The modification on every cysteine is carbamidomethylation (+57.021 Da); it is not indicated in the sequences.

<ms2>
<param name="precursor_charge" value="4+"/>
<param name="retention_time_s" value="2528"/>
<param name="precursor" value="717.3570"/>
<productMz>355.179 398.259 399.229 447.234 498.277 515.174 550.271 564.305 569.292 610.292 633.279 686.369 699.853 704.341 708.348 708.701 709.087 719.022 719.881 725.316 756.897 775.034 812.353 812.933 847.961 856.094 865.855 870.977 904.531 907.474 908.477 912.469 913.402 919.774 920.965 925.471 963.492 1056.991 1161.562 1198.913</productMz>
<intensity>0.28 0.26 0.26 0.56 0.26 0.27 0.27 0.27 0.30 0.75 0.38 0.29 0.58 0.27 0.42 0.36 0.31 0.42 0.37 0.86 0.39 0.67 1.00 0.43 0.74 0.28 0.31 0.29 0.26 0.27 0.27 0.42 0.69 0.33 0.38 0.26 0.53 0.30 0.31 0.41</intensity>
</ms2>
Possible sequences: {"EKWILDRNDVEILSEITSDYGQSR": 0.90}
Modified residues: none; Elemental formula: C124H196N34O44; Precursor mass error: -5.4 ppm; Share of listed intensity explained: 35%; Bond coverage: 8 of 23; Observed mass: 2865.399 Da; Stretches of unproven order: E1-E11, S14-E15, G21-R24
Assignments:
  812.353 y7
  725.316 y6
  610.292 y5
  913.402 y8
  699.853 b11²⁺
  447.234 y4
  812.933 b13²⁺
  912.469 b15-NH3²⁺
  920.965 b15²⁺

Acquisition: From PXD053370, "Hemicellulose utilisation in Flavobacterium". Species: Flavobacterium sp. F52. Conditions of this sample: strain: DSM2064 (UW101); material: whole cells; medium: minimal A medium with xyloglucan. Proteolysis was carried out with trypsin. Instrument | Orbitrap Fusion.